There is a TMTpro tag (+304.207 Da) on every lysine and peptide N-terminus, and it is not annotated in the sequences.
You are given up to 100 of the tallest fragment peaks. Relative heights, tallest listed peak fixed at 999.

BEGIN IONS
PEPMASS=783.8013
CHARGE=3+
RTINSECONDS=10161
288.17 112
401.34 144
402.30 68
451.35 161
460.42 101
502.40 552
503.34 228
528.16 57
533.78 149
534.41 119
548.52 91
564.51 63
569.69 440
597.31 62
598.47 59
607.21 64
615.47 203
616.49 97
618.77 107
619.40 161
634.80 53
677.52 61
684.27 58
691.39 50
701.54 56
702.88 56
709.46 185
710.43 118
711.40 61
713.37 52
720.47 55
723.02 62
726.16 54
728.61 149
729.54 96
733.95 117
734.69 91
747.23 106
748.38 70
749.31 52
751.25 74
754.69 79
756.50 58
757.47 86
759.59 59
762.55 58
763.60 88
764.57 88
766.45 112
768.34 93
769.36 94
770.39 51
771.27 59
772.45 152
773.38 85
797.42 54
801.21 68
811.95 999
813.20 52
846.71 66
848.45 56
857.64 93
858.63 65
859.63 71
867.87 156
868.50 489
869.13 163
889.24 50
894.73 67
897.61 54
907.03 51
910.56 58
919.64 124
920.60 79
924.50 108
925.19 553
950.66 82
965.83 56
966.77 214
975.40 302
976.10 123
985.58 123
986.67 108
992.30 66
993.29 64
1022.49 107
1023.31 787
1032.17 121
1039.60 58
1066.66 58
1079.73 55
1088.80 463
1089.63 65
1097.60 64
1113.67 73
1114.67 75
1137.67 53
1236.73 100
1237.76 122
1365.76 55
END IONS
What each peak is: 811.95 = b11^2; 502.40 = y4; 975.40 = b14^2; 503.34 = y4 iso1; 615.47 = y5; 709.46 = b3; 772.45 = y13^2; 728.61 = y6; 401.34 = y3; 919.64 = b5; 985.58 = y8; 288.17 = y2; 924.50 = b13^2; 618.77 = b8^2; 747.23 = b10^2; 1236.73 = b8; 616.49 = y5 iso1; 857.64 = y7; 548.52 = y9-H2O^2; 763.60 = y13-H2O^2; 920.60 = b5 iso1; 1113.67 = y9; 858.63 = y7 iso1; 1066.66 = b6; 1137.67 = b7
Possible sequences:
#1 QYLPIFAVQQELLTIIR	0.99
Modifications: only the fixed ones
Theoretical neutral mass: 2348.3792 Da
Precursor error: +1.2 ppm
Backbone bonds with an ion: 13 of 16
Protein's organism: Homo sapiens
Precursor neutral mass: 2348.382 Da

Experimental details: Organism of origin: Homo sapiens. Sample details: strain: HEK293T; material: cultured cells; extract: AHA-labelled newly synthesized proteins, streptavidin enrichment. Proteins were proteolysed with trypsin. Acquisition details: instrument Orbitrap Fusion Lumos, fragmentation CID. Fragment m/z values are accurate only to about 0.5.